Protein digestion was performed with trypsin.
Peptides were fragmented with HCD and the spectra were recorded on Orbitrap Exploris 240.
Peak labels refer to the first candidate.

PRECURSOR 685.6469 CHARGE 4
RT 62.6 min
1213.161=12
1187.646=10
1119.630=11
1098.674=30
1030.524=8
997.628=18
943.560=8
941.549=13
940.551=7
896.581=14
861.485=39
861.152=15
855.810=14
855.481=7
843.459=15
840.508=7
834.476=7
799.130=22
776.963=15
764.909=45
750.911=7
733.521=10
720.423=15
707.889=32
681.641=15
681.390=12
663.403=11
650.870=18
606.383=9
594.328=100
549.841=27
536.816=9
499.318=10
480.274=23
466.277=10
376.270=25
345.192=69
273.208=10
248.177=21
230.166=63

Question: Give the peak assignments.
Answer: 230.166 -> whole tag; 345.192 -> b1; 376.270 -> y1; 480.274 -> b4 2+; 499.318 -> y4 2+; 536.816 -> b5 2+; 549.841 -> y5 2+; 594.328 -> b6 2+; 606.383 -> y6 2+; 650.870 -> b7 2+; 663.403 -> y7 2+; 681.390 -> prec-NH3 4+; 681.641 -> prec-NH3 4+ isotope; 707.889 -> b8 2+; 720.423 -> y8 2+; 733.521 -> y2; 764.909 -> b9 2+; 776.963 -> y9 2+; 799.130 -> y14 3+; 834.476 -> y10 2+; 896.581 -> y3; 997.628 -> y4; 1098.674 -> y5; 1187.646 -> b6

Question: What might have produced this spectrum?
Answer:
1. [TMT6plex]-N[Deamidated]K[TMT6plex]QELDINNITTYK[TMT6plex]K[TMT6plex]: 0.98

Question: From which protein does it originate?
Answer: Calbindin (Calb1, P12658), residues 222 to 236.

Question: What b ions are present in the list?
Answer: b1, b4, b5, b6, b7, b8 and b9.